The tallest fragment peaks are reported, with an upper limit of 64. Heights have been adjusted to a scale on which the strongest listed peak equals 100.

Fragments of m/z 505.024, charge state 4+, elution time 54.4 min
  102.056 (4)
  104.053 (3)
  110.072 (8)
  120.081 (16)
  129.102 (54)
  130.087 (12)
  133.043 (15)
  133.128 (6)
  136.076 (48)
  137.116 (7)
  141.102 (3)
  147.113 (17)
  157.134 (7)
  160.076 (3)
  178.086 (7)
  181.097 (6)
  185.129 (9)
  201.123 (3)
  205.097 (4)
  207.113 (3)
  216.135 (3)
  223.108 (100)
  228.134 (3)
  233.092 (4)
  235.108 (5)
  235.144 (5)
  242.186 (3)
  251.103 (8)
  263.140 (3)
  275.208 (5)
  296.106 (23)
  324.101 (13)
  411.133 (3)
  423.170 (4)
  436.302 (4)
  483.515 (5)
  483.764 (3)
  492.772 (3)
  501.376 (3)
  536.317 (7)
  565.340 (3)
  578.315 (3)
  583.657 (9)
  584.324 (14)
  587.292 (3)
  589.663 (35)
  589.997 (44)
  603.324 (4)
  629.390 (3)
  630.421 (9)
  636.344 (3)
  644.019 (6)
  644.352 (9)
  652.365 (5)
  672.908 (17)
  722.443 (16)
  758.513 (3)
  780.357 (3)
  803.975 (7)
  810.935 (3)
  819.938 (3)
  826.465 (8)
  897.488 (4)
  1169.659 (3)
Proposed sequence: SYC[Carbamidomethyl]YVSKEELKELLKK, 99%
Modified residues: carbamidomethylation on C3
Formula: C91H149N21O28S
Calculated mass: 2016.0602 Da
Intensity explained: 75%
Cleavages seen: 13 of 15
Annotation:
a2: 223.108
y1-H2O: 129.102
imm Y: 136.076
y14^3+ isotope: 589.997
y14^3+: 589.663
int(YC[Carbamidomethyl]-CO): 296.106
y11^2+: 672.908
y1: 147.113
y12^2+: 722.443
imm C(cam): 133.043
int(YC[Carbamidomethyl]): 324.101
y1-NH3: 130.087
y15^3+ isotope: 644.352
y5: 630.421
b2: 251.103
y13^2+: 803.975
y13^3+: 536.317
y15^3+: 644.019
int(YV-CO): 235.144
y2: 275.208
int(C[Carbamidomethyl]YV): 423.170
y7^2+: 436.302
b2-H2O: 233.092
imm E: 102.056
int(LK): 242.186
y6: 758.513
b3: 411.133
y4: 501.376
y10^2+: 629.390
int(YV): 263.140
y9^2+: 565.340
int(SK): 216.135

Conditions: Biological source: Homo sapiens. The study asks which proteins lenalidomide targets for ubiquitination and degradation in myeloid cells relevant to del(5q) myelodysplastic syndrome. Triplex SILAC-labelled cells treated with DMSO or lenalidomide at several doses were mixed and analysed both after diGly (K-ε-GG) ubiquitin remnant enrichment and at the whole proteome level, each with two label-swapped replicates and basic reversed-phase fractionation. Sample details: extract: whole proteome; method: triplex SILAC (light/medium/heavy), basic reversed-phase fractionation, Q Exactive; silac mix: light DMSO, medium lenalidomide 1 uM, heavy lenalidomide 10 uM; fraction: 10. Proteins were proteolysed with trypsin. Note that fragmentation was by HCD.